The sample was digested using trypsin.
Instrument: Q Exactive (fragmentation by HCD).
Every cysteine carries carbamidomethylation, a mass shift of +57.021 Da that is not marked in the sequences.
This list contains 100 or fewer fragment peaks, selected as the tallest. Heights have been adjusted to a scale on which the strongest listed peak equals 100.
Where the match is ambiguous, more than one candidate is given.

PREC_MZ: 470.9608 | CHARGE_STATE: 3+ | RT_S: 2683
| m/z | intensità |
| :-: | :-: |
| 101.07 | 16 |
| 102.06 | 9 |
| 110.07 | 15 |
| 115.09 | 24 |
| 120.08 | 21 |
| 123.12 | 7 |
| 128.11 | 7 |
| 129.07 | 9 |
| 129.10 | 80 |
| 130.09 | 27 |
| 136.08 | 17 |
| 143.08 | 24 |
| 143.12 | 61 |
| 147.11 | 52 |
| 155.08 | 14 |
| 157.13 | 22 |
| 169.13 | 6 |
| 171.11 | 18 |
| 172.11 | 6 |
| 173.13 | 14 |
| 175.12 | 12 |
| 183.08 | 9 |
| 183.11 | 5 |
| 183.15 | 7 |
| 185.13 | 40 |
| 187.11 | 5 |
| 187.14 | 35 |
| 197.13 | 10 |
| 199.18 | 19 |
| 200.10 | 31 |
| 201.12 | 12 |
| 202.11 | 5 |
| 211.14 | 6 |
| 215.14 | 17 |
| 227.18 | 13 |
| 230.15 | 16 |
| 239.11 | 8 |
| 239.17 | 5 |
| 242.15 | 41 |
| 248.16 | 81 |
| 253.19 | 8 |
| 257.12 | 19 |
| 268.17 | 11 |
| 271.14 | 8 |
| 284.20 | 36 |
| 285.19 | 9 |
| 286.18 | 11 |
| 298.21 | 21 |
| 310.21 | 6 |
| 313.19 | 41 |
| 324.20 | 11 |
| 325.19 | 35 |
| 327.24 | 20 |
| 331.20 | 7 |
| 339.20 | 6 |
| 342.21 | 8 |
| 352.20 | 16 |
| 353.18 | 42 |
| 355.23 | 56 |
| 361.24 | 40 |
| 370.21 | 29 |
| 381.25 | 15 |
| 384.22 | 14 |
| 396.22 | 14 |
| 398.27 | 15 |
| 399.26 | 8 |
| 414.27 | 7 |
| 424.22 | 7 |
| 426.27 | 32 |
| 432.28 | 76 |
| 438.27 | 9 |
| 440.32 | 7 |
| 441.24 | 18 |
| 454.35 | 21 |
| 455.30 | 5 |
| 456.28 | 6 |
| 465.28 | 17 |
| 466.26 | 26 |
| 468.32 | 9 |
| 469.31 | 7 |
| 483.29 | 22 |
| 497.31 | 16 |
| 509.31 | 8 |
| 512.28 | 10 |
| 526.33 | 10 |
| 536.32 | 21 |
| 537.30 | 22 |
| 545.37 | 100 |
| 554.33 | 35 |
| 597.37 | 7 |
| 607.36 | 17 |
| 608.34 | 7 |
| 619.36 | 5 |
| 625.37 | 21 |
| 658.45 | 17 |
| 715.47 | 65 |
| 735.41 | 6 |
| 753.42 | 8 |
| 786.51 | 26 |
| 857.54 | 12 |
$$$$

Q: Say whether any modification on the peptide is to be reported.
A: Negative.

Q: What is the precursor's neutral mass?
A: 1409.861 Da, which is the difference m/z − 1.00728 multiplied by 3.

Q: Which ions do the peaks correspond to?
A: 147.11 is y1 +K; 248.16 is y2 +T; 361.24 is y3 +L; 432.28 is y4 +A; 545.37 is y5 +I; 658.45 is y6 +I; 715.47 is y7 +G; 786.51 is y8 +A; 857.54 is y9 +A; 200.10 is b2 +QA; 257.12 is b3 +G; 370.21 is b4 +I; 483.29 is b5 +L; 554.33 is b6 +A; 625.37 is b7 +A; 753.42 is b9 +AG; 129.10 is y1-H2O; 130.09 is y1-NH3; 230.15 is y2-H2O; 414.27 is y4-H2O; 456.28 is y10-NH3++; 183.08 is b2-NH3; 239.11 is b3-H2O; 352.20 is b4-H2O; 353.18 is b4-NH3; 466.26 is b5-NH3; 536.32 is b6-H2O; 537.30 is b6-NH3; 607.36 is b7-H2O; 608.34 is b7-NH3; 735.41 is b9-H2O; 101.07 is a1; 172.11 is a2; 342.21 is a4; 455.30 is a5; 526.33 is a6; 597.37 is a7; 465.28 is precursor-NH3+++; 115.09 is int AA-CO; 129.07 is int AG; 143.08 is int AA; 143.12 is int GI-CO; 157.13 is int LA-CO; 171.11 is int GI; 185.13 is int LA; 187.14 is int LT-CO; 197.13 is int LT-H2O; 199.18 is int IL-CO; 215.14 is int LT; 227.18 is int IL; 242.15 is int AGI; 268.17 is int ALT-H2O; 271.14 is int AAAG; 284.20 is int GIL; 286.18 is int ALT; 298.21 is int ILA; 313.19 is int AAGI; 355.23 is int AGIL; 399.26 is int IALT

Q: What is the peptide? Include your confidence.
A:
1. QAGILAAAGIIALTK (firm)

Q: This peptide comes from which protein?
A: Serine hydroxymethyltransferase (glyA1, B5Y6Y3, Coprothermobacter proteolyticus), residues 238 to 252.

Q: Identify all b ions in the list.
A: b2, b3, b4, b5, b6, b7 and b9.

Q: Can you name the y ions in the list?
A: y1, y2, y3, y4, y5, y6, y7, y8 and y9.

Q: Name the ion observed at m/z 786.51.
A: Ion y8 is the peak at m/z 786.51: the last 8 residues (AGIIALTK), charge 1+.